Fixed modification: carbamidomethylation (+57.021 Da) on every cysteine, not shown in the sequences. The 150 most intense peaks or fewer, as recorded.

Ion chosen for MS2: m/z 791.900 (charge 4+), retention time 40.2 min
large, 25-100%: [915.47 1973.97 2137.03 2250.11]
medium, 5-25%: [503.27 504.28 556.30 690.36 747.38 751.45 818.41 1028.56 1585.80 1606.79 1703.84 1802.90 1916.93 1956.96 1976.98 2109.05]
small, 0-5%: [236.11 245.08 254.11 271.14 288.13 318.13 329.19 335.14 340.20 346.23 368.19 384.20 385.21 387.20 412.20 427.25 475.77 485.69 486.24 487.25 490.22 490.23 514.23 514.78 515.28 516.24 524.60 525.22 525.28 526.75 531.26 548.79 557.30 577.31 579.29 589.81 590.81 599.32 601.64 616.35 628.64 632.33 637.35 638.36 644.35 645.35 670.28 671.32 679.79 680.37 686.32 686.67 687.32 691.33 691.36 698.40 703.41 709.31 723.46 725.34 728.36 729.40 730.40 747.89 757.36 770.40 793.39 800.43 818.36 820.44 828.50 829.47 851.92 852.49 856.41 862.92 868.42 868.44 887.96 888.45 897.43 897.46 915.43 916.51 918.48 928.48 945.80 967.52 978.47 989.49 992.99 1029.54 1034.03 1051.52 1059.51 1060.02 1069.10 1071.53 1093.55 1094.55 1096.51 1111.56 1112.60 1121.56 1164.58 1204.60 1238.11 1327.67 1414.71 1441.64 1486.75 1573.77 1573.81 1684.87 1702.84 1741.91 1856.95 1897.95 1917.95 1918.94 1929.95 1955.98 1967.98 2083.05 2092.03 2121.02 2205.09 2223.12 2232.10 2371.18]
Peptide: GVRPDLLTDQTSAHDPVNGYLPAGWSLER
Posterior probability: 0.99
Not ruled out: none close
Monoisotopic mass: 3163.5687 Da; Matched intensity: 62%; Backbone bonds with an ion: 14 of 28; Precursor neutral mass: 3163.571 Da
Identified fragments: 335.14 [NGY internal]; 368.19 [PVNG internal]; 412.20 [PAGW internal]; 487.25 [y4-NH3]; 514.78 [y9^2+]; 515.28 [y9^2+ 13C]; 525.28 [b5]; 531.26 [PVNGY internal]; 589.81 [b11-H2O^2+]; 601.64 [b17^3+]; 690.36 [y5]; 691.36 [y5 13C]; 723.46 [a7]; 747.38 [y6]; 751.45 [b7]; 818.41 [y7]; 852.49 [b8]; 897.43 [y16-NH3^2+]; 897.46 [y8-H2O]; 915.47 [y8]; 967.52 [b9]; 1028.56 [y9]; 1238.11 [b24^2+]; 1606.79 [b15]; 1703.84 [b16]; 1802.90 [b17]; 1916.93 [b18]; 1917.95 [b18 13C]; 1918.94 [b18 13C2]; 1973.97 [b19]; 2109.05 [a20]; 2137.03 [b20]; 2232.10 [b21-H2O]; 2250.11 [b21]
Probable co-eluting peptide: WTVENGVVASYIHNATAPDLGR, 3+, precursor 790.73. Ions: 288.13 [b2]; 387.20 [b3]; 557.30 [y5]; 800.43 [y8]; 1327.67 [y12]; 1414.71 [y13]; 2083.05 [y20]

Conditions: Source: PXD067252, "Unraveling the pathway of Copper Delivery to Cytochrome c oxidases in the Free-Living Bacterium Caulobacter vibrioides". The sample derives from Caulobacter vibrioides NA1000. Cleaved with trypsin. The measurements were made on timsTOF Pro.